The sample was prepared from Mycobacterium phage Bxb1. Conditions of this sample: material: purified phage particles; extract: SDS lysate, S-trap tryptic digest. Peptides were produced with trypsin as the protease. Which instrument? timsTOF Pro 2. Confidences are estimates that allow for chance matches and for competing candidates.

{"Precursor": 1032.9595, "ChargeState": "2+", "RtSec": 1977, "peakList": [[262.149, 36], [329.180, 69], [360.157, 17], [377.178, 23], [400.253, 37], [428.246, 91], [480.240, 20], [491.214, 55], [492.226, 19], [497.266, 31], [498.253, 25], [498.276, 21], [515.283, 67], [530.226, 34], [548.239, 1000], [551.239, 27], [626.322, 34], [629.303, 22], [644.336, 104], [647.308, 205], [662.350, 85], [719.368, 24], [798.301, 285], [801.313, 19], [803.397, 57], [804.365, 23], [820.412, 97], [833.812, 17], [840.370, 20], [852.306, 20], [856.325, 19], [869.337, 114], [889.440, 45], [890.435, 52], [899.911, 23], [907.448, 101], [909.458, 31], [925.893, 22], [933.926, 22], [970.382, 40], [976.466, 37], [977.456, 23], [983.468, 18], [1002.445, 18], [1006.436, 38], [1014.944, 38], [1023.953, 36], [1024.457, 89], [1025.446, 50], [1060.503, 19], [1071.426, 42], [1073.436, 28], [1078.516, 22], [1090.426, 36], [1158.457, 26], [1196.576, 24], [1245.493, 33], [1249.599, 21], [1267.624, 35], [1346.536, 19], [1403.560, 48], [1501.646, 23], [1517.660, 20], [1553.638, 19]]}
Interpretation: TLNVSFGTSSTTAC(+47.98)VGNDSR
Match probability: 90%
Next best: none
Precursor mass error: -1.0 ppm
Matched intensity: 85%
From protein: Minor tail protein gp31 C-terminal domain-containing protein (4, Q9B0B7)
Residues: 267-286
Neutral mass: 2063.904 Da
Peak identities:
y2+ +SR: 262.149
y3+ +D: 377.178
y4+ +N: 491.214
y5+ +G: 548.239
y6+ +V: 647.308
y7+ +C(+47.98): 798.301
y8+ +A: 869.337
y9+ +T: 970.382
y10+ +T: 1071.426
y11+ +S: 1158.457
y12+ +S: 1245.493
y13+ +T: 1346.536
y14+ +G: 1403.560
y18++: 925.893
b3+ +TLN: 329.180
b4+ +V: 428.246
b5+ +S: 515.283
b6+ +F: 662.350
b7+ +G: 719.368
b8+ +T: 820.412
b9+ +S: 907.448
b12+ +STT: 1196.576
b13+ +A: 1267.624
b15+ +C(+47.98)V: 1517.660
y3-NH3+: 360.157
y5-H2O+: 530.226
y6-H2O+: 629.303
y8-NH3+: 852.306
b5-H2O+: 497.266
b5-NH3+: 498.253
b6-H2O+: 644.336
b8-NH3+: 803.397
b9-H2O+: 889.440
b9-NH3+: 890.435
b10-H2O+: 976.466
b10-NH3+: 977.456
b11-NH3+: 1078.516
b13-H2O+: 1249.599
a4+: 400.253
p-H2O++: 1023.953
p-NH3++: 1024.457